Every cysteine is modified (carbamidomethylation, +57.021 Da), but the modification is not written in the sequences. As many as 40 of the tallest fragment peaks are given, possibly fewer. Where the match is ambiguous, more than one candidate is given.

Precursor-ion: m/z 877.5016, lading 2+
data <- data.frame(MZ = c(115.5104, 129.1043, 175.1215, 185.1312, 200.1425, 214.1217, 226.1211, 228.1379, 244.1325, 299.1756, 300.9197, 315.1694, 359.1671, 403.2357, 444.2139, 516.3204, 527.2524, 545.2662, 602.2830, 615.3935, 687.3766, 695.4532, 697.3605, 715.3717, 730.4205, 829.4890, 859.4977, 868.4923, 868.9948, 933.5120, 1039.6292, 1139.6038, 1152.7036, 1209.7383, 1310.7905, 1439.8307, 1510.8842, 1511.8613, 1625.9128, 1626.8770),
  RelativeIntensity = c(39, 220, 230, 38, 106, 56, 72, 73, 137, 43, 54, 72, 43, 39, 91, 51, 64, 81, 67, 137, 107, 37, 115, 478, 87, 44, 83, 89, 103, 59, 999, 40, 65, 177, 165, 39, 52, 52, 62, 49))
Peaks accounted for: 175.12: y1, 403.24: y3, 516.32: y4, 615.39: y5, 730.42: y6, 829.49: y7, 1039.63: y9, 1152.70: y10, 1209.74: y11, 1310.79: y12, 1439.83: y13, 244.13: b2, 315.17: b3, 444.21: b4, 545.27: b5, 602.28: b6, 715.37: b7, 1139.60: b11, 226.12: b2-H2O, 527.25: b5-H2O, 697.36: b7-H2O, 687.38: a7, 868.49: p-H2O++, 868.99: p-NH3++
Sequence: KDAETGLPLVDVILDR
Confidence in the match: 0.99
Mods: none
Explained intensity: 77%
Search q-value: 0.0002
Protein match: 6-phosphogluconate dehydrogenase, decarboxylating (gndA, A0A1D2LDY5)
Taxon: Brochothrix thermosphacta
Observed mass: 1752.989 Da
Order not shown by the fragments: K1-D2, P8-L9, L14-D15

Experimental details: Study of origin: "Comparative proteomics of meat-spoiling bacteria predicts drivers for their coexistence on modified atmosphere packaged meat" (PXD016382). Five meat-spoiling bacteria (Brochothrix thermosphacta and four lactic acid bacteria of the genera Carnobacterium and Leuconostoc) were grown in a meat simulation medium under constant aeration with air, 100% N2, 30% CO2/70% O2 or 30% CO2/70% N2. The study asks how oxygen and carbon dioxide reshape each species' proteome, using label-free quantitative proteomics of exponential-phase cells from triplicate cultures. Recorded for this sample: material: bacterial cells; medium: meat simulation medium; time: exponential growth phase. Digestion: trypsin. Instrument used: Q Exactive HF-X. Fragmentation used: HCD.